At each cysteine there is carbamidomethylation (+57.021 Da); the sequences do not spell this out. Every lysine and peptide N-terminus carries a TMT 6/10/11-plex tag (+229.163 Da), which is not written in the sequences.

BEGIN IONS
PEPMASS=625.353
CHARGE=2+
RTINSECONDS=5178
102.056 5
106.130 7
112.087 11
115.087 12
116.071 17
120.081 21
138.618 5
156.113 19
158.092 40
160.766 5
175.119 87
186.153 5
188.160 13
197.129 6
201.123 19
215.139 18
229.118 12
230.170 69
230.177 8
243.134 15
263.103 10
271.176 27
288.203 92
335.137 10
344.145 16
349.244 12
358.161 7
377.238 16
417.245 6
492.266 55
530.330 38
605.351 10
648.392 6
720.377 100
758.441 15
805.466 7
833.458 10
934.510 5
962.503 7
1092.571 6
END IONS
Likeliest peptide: FDLDLELR
Confidence: firm, 99%
PTMs: only the fixed ones | Molecular formula: C54[13C]4H93N12[15N]O17 | Theoretical neutral mass: 1248.6917 Da | Share of listed intensity explained: 85% | Cleavages seen: 7 of 7 | Protein match: Cysteine and histidine-rich domain-containing protein morgana (mora, Q9VCC0) | Residues the ladder does not order: none
Fragment matches: 102.056 imm(E), 112.087 imm(R-NH3), 120.081 imm(F), 158.092 y1-NH3, 175.119 y1, 201.123 int. DL-CO, 215.139 int. LE-CO, 229.118 int. DL, 230.170 cleaved tag, 243.134 int. LE, 271.176 y2-NH3, 288.203 y2, 344.145 int. DLD, 349.244 a1, 358.161 int. DLE, 377.238 b1, 417.245 y3, 492.266 b2, 530.330 y4, 605.351 b3, 720.377 b4, 758.441 y6, 805.466 a5, 833.458 b5, 934.510 a6, 962.503 b6

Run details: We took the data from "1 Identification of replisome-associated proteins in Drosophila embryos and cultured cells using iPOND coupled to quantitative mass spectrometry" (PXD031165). Source organism: Drosophila melanogaster. Protease: trypsin. Dissociation method: HCD.